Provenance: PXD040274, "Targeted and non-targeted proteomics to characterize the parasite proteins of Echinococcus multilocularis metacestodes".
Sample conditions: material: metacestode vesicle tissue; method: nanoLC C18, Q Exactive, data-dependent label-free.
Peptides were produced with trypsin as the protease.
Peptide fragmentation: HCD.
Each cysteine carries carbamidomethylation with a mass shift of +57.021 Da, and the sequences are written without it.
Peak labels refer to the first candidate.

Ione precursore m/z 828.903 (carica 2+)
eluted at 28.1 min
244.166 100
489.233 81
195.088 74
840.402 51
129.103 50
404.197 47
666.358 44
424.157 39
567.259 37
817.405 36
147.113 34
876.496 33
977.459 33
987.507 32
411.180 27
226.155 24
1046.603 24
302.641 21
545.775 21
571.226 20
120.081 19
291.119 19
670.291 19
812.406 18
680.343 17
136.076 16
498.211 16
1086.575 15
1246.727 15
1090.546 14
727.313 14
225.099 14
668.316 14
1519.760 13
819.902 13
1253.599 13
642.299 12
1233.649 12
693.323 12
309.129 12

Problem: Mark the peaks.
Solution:
147.113 y1
244.166 y2
404.197 y3
567.259 y4
680.343 y5
817.405 y6
987.507 y8
1086.575 y9
1233.649 y10
195.088 b2
309.129 b3
424.157 b4
571.226 b5
670.291 b6
727.313 b7
840.402 b8
977.459 b9
489.233 b9^2+
1090.546 b10
545.775 b10^2+
1253.599 b11
129.103 y1-18
226.155 y2-18
291.119 b3-18
642.299 a6
812.406 a8
819.902 p-18^2+
120.081 imm F
136.076 imm Y

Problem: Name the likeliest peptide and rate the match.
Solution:
1. HGNDFVGIHIYCPK	0.99
Probable second peptide in the scan: CLHSIGLPLPHEGVK/2 at m/z 828.95, with b3 411.180, b4 498.211, y6 666.358, b6 668.316, y8 876.496, y10 1046.603